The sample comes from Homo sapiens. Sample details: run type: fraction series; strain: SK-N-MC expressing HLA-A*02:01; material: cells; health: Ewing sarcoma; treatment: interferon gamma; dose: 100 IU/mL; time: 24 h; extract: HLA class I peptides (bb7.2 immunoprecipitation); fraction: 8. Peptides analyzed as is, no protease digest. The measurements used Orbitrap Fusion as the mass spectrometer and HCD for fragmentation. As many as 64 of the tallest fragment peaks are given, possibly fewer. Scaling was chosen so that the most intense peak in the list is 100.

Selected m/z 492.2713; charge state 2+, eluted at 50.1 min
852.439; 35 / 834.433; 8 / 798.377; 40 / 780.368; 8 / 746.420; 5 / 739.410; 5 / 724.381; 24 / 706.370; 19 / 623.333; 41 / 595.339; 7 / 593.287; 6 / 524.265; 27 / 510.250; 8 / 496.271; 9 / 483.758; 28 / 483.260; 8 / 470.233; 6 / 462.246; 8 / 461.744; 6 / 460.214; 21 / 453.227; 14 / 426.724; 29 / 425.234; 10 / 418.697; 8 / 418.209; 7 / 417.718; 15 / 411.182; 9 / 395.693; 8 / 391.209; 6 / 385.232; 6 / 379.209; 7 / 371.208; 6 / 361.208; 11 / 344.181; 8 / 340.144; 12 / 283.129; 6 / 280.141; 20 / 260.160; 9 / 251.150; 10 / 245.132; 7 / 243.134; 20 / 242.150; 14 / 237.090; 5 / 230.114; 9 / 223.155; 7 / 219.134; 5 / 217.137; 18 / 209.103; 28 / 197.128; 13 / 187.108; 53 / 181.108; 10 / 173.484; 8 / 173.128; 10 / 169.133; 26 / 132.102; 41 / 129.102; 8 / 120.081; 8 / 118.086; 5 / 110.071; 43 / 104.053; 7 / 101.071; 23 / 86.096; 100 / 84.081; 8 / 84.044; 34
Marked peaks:
y1 +L: 132.102
y2 +Q: 260.160
y3 +T: 361.208
y7: 739.410
b2 +LM: 245.132
b4 +AH: 453.227
b5 +A: 524.265
b6 +V: 623.333
b7 +T: 724.381
b8 +Q: 852.439
b8^2: 426.724
y2-H2O: 242.150
y2-NH3: 243.134
y3-NH3: 344.181
b7-H2O: 706.370
b8-H2O: 834.433
b8-H2O^2: 417.718
b8-NH3^2: 418.209
a2: 217.137
a4: 425.234
a5: 496.271
a6: 595.339
prec-H2O^2: 483.260
prec-NH3^2: 483.758
internal-AH-CO: 181.108
internal-AH: 209.103
internal-TQ: 230.114
internal-AHA: 280.141
internal-MAH: 340.144
internal-AHAV: 379.209
internal-MAHA: 411.182
immonium Q-NH3: 84.044
immonium L/I: 86.096
immonium Q: 101.071
immonium M: 104.053
immonium H: 110.071
Proposed peptide: LMAHAVTQL
How sure: 99%
Monoisotopic mass: 982.5270 Da; Mass error: +1.1 ppm; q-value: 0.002; Organism: Homo sapiens; Observed mass: 982.528 Da; Stretches of unproven order: L1-M2, A3-H4